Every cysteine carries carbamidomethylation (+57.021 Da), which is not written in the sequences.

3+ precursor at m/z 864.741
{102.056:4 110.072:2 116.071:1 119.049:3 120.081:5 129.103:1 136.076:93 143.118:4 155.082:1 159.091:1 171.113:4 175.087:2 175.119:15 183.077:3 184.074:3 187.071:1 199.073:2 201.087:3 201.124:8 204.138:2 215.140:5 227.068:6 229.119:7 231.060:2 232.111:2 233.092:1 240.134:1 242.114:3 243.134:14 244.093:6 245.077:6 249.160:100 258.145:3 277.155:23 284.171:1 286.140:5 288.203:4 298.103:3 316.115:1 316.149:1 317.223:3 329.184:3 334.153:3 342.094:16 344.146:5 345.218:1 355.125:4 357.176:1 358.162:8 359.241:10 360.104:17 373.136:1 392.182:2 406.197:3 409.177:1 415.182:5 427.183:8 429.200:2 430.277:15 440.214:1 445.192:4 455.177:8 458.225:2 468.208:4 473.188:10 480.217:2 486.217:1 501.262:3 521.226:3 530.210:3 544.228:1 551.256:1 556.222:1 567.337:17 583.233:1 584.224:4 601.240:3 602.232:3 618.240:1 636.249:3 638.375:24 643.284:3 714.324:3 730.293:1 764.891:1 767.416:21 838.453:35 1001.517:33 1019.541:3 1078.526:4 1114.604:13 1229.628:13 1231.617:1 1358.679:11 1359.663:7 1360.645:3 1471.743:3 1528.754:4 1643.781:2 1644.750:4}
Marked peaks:
102.056 → immonium E
110.072 → immonium H
136.076 → immonium Y
143.118 → GL-28 internal
171.113 → GL internal
175.119 → y1
183.077 → EA-18 internal
187.071 → AD internal
201.087 → EA internal
201.124 → DL-28 internal
215.140 → IE-28 internal
227.068 → ED-18 internal
229.119 → DL internal
231.060 → DD internal
243.134 → IE internal
244.093 → ADG internal
245.077 → ED internal
249.160 → a2
277.155 → b2
284.171 → y5^2+
286.140 → DGL internal
288.203 → y2
298.103 → EAD-18 internal
316.115 → EAD internal
342.094 → EDD-18 internal
344.146 → DDL internal
357.176 → ADGL internal
358.162 → IED internal
359.241 → y3
360.104 → EDD internal
373.136 → EADG internal
392.182 → DLY internal
406.197 → b3
415.182 → DGLE internal
429.200 → DLEA internal
430.277 → y4
473.188 → IEDD internal
501.262 → y9^2+
521.226 → b4
567.337 → y5
618.240 → b5-18
636.249 → b5
638.375 → y6
764.891 → y14^2+
767.416 → y7
838.453 → y8
1001.517 → y9
1114.604 → y10
1229.628 → y11
1358.679 → y12
1471.743 → y13
Peptide call: YIEDDLEADGLEDLYAEAHAAIR
Posterior probability: 0.99
Mods: none | Chemical formula: C113H170N28O42 | Explained intensity: 82% | Protein: Large ribosomal subunit protein uL18 (rpl-5, O59953) | Protein's organism: Neurospora crassa

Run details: Sample species: Neurospora crassa. Sample details: strain: FGSC 2489; genotype: wild type; medium: Vogel's salts, pre-grown on 2% sucrose; treatment: D-galacturonic acid + L-rhamnose; dose: 1 mM each; time: 2 minute. Proteins were proteolysed with trypsin. Which instrument? Q Exactive.